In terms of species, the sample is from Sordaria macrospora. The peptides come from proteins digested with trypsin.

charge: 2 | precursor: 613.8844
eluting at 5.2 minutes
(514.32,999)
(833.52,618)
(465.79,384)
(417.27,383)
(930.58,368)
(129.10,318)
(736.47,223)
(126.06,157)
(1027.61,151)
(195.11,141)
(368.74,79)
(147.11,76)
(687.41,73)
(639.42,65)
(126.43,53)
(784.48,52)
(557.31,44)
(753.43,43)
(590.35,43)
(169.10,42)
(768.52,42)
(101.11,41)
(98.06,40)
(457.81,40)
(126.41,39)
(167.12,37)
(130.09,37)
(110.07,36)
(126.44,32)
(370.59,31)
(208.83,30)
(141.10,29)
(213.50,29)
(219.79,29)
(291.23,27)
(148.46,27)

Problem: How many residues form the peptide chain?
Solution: The peptide is 12 residues long.

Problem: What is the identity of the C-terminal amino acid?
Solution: Lysine [K].

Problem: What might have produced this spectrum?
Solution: KAPPPPPAPVKK
Match confidence: 99%
Next best: none

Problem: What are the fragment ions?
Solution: 147.11 (y1) | 639.42 (y6) | 736.47 (y7) | 368.74 (y7²⁺) | 833.52 (y8) | 417.27 (y8²⁺) | 930.58 (y9) | 465.79 (y9²⁺) | 1027.61 (y10) | 514.32 (y10²⁺) | 129.10 (y1-H2O) | 130.09 (y1-NH3) | 101.11 (a1) | 141.10 (int. AP-CO) | 167.12 (int. PP-CO) | 169.10 (int. AP) | 195.11 (int. PP) | 557.31 (int. PPPPPA)

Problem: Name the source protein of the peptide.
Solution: thioredoxin-dependent peroxiredoxin (SMACR_05546, A0A8S8ZXN1), residues 9 to 20.

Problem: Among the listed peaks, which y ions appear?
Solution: y1, y6, y7, y8, y9 and y10.

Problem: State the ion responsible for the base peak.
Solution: m/z 514.32 = y10²⁺; the last 10 residues (PPPPPAPVKK), charge 2+.